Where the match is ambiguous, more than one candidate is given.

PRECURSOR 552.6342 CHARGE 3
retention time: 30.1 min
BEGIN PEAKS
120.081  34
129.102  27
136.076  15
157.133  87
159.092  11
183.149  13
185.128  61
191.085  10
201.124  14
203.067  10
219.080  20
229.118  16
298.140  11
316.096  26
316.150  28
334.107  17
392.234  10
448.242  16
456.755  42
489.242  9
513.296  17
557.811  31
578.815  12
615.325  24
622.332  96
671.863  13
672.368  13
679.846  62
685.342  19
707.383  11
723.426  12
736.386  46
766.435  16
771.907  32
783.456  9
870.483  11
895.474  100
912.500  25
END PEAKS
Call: IAIDSMIPIGRGQRE [almost certain, 99%]
Mods: none | Precursor mass error: -1.0 ppm | Bond coverage: 8 of 14 | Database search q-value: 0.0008
Matched peaks:
a2 157.133
b2 185.128
int SM-CO 191.085
int ID-CO 201.124
int DS 203.067
int SM 219.080
int ID 229.118
int IDS-H2O 298.140
int DSM-H2O 316.096
int IDS 316.150
int DSM 334.107
y8-NH3^2 448.242
y8^2 456.755
y4 489.242
y9^2 513.296
y10^2 578.815
y11^2 622.332
y12^2 679.846
y6-NH3 685.342
y13^2 736.386
y14^2 771.907
y8-NH3 895.474
y8 912.500

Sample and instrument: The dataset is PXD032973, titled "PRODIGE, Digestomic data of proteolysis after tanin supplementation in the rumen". The sample is from Medicago x varia. Proteolytic digestion was not part of the sample preparation.